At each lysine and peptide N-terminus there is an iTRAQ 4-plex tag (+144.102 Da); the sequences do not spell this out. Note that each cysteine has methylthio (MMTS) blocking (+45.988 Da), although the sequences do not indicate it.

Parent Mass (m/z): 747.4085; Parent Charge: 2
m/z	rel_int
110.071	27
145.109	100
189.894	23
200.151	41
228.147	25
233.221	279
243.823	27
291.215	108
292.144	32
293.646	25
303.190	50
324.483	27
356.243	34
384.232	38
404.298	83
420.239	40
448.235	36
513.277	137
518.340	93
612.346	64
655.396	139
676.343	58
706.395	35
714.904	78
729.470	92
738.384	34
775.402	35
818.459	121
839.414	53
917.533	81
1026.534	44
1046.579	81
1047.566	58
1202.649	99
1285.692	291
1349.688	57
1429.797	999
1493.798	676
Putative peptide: M(+15.99)GVEVYHNLK (99%)
Mods: oxidation on M1; Precursor mass error: +4.9 ppm; Intensity explained: 47%; Bonds covered: 8 of 9; Neutral mass: 1492.802 Da; Stretches of unproven order: G2-V3
Fragment assignments: imm H (110.071), tag ion (145.109), y1 (291.215), b1 (292.144), y2 (404.298), a3 (420.239), b3 (448.235), b4-CH4SO (513.277), y3 (518.340), b5-CH4SO (612.346), y4 (655.396), b5 (676.343), y5 (818.459), b6 (839.414), y6 (917.533), y7 (1046.579), y9 (1202.649), precursor (1493.798)

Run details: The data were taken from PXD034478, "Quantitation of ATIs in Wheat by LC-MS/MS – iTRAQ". Species in the dataset: Triticum aestivum and Triticum turgidum subsp. durum. Sample conditions: material: wholemeal flour (grain); extract: total extractable protein (50% 1-propanol, Tris-HCl, DTT), tryptic peptides; itraq mix: control cultivar (114, 116) and ATI-silenced line (115, 117). Digestion was done with trypsin. The data come from Q Exactive HF.